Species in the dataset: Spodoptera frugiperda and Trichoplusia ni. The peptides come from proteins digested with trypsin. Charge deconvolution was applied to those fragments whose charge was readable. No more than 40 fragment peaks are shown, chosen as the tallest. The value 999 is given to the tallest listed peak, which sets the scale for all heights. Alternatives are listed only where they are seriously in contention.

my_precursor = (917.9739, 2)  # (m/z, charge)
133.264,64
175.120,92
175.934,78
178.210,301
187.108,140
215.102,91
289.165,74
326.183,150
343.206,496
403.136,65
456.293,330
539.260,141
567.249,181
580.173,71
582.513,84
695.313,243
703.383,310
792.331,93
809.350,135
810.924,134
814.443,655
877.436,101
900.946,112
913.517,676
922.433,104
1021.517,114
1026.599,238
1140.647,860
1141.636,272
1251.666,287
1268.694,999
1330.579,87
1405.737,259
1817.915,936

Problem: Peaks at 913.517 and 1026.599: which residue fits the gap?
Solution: Delta = 113.082; match: leucine or isoleucine (L/I) (residue mass 113.084).

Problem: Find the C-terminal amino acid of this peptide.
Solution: Arginine (R).

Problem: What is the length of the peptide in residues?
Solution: The peptide is 16 residues long.

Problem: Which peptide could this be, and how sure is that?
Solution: DVTNHQNIVTQELPAR (99%)

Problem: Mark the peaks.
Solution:
y1: 175.12
a2: 187.11
b2: 215.10
y3-NH3: 326.18
y3: 343.21
y4: 456.29
a5: 539.26
b5: 567.25
b6: 695.31
y12++: 703.38
b7-NH3: 792.33
b7: 809.35
y14++: 810.92
y7: 814.44
y8: 913.52
b8: 922.43
b9: 1021.52
y9: 1026.60
y10: 1140.65
y11-NH3: 1251.67
y11: 1268.69
y12: 1405.74

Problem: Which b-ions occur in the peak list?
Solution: b2, b5, b6, b7, b8 and b9.